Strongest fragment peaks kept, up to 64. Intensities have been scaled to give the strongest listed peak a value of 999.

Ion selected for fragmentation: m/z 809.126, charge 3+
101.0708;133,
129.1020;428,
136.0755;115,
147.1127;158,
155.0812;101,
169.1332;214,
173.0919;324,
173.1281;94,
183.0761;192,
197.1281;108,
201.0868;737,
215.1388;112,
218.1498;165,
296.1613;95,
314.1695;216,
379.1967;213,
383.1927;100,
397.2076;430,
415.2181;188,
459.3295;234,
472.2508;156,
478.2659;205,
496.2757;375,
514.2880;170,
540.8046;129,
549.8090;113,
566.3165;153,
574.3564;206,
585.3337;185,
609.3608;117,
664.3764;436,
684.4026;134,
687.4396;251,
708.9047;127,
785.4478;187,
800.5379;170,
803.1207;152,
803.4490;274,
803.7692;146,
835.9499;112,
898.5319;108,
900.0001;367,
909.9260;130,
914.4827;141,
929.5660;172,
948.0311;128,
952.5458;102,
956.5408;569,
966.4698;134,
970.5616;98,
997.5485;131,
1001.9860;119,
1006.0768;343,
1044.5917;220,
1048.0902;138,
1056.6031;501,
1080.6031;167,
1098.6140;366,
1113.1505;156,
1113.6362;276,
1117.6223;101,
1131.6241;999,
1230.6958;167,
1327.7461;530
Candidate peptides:
  EALTVIKTNQPVSDELLDKIAK, probability 99%
Elemental formula: C107H185N27O36 | Monoisotopic mass: 2424.3476 Da | Explained intensity: 80% | Backbone bonds with an ion: 17 of 21 | Taxon: Akkermansia muciniphila | Order taken from the database: E1-A2, T8-N9, E15-L16, K19-I20
Annotation:
- 147.11: y_1
- 218.15: y_2
- 459.33: y_4
- 574.36: y_5
- 687.44: y_6
- 929.57: y_8
- 1044.59: y_9
- 1131.62: y_10
- 566.32: y_10²⁺
- 1230.70: y_11
- 1327.75: y_12
- 664.38: y_12²⁺
- 835.95: y_15²⁺
- 900.00: y_16²⁺
- 956.54: y_17²⁺
- 1006.08: y_18²⁺
- 1056.60: y_19²⁺
- 1113.15: y_20²⁺
- 201.09: b_2
- 314.17: b_3
- 415.22: b_4
- 514.29: b_5
- 970.56: b_9
- 1098.61: b_10
- 549.81: b_10²⁺
- 129.10: y_1-H2O
- 948.03: y_17-NH3²⁺
- 1048.09: y_19-NH3²⁺
- 183.08: b_2-H2O
- 296.16: b_3-H2O
- 397.21: b_4-H2O
- 496.28: b_5-H2O
- 609.36: b_6-H2O
- 952.55: b_9-H2O
- 1080.60: b_10-H2O
- 540.80: b_10-H2O²⁺
- 173.09: a_2
- 803.12: precursor-H2O³⁺
- 803.45: precursor-NH3³⁺
- 169.13: PV-CO internal
- 197.13: PV internal
- 215.14: LT internal
- 472.25: KTNQ internal
- 101.07: Imm-Q

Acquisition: The sample originates from Akkermansia muciniphila ATCC BAA-835. Proteolysis was carried out with trypsin. Acquisition: HCD on Orbitrap Exploris 480.